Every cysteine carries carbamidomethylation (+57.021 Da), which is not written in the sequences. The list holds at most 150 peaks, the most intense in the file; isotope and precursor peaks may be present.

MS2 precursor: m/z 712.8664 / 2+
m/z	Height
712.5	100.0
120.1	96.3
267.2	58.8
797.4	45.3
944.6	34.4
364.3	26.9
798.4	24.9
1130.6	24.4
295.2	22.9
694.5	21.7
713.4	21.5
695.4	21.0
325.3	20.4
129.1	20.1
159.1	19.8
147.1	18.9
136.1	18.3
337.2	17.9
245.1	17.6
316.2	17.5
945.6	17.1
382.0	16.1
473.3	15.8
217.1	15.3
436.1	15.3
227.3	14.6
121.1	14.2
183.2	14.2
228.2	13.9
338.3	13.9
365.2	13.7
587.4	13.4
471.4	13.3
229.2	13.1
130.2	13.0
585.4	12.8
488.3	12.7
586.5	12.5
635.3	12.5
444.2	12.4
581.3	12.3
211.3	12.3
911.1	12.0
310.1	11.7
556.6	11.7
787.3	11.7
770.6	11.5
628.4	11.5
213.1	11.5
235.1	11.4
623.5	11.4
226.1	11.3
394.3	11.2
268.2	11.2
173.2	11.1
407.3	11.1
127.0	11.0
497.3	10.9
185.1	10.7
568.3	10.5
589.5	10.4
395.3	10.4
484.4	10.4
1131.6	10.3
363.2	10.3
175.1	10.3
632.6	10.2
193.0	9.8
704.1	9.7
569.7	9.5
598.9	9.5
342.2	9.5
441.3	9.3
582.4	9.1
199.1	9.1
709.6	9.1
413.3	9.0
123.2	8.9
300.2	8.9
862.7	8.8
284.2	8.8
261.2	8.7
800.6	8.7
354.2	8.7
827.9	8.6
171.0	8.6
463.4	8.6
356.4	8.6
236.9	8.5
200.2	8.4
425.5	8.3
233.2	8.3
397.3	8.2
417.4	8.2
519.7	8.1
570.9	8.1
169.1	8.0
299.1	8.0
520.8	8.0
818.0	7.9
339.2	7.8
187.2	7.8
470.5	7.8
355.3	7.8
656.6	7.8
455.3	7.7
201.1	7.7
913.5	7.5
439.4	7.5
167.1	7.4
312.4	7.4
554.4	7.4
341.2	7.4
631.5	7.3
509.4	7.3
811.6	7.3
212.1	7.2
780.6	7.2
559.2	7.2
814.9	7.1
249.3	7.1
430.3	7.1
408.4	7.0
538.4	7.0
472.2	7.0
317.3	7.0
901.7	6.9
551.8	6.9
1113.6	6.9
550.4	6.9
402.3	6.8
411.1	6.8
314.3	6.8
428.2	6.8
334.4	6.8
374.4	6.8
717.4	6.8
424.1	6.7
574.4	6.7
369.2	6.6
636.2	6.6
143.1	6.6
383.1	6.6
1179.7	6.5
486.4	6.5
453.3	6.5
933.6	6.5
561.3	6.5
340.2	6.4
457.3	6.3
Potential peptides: {"FFSVFPINYYK": "very high"}
Formula: C74H97N13O16
Precursor error: +0.4 ppm
Bond coverage: 6 of 10
Measured neutral mass: 1423.718 Da
Explained peaks:
147.1 → y1 +K
473.3 → y3 +YY
587.4 → y4 +N
797.4 → y6 +PI
944.6 → y7 +F
1130.6 → y9 +SV
295.2 → b2 +FF
628.4 → b5 +SVF
129.1 → y1-18
455.3 → y3-18
1113.6 → y9-17
364.3 → b3-18
267.2 → a2
354.2 → a3
453.3 → a4
704.1 → prec-18(2+)
136.1 → Imm-Y
798.4 → y6 iso1
945.6 → y7 iso1
1131.6 → y9 iso1

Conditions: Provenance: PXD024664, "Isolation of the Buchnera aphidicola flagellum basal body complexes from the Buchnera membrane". The analysed material came from Buchnera aphidicola str. APS (Acyrthosiphon pisum). Conditions of this sample: strain: APS (symbiont of Acyrthosiphon pisum); material: Buchnera cells isolated from pea aphids; host: Acyrthosiphon pisum line LSR1, 4th instar. The peptides come from proteins digested with trypsin. Note that the instrument was Orbitrap Fusion. Expect fragment mass errors of up to 0.5 m/z.